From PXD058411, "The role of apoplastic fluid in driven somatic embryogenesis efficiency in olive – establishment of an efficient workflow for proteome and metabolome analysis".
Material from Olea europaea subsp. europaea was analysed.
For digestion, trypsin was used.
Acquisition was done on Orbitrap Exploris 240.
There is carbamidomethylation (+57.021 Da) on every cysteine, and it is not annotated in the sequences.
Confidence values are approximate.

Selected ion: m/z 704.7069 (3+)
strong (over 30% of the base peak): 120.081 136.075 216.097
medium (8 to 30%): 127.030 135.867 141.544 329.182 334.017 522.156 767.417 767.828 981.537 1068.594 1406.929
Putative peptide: SQIPSPFSSLSTLISMFAAK - strong, 90%
Precursor mass error: +0.8 ppm; Cleavages seen: 5 of 19; Protein: Peroxidase (OLEA9_A000398, A0A8S0QYF1); Position in protein: 159-178; Observed mass: 2111.099 Da; Order not shown by the fragments: S1-Q2, P4-L10, T12-L13, I14-K20
Fragment matches:
| m/z | ion |
|---|---|
| 120.08 | imm F |
| 216.10 | b2+ |
| 329.18 | b3+ |
| 767.42 | y7+ |
| 981.54 | y9+ |
| 1068.59 | y10+ |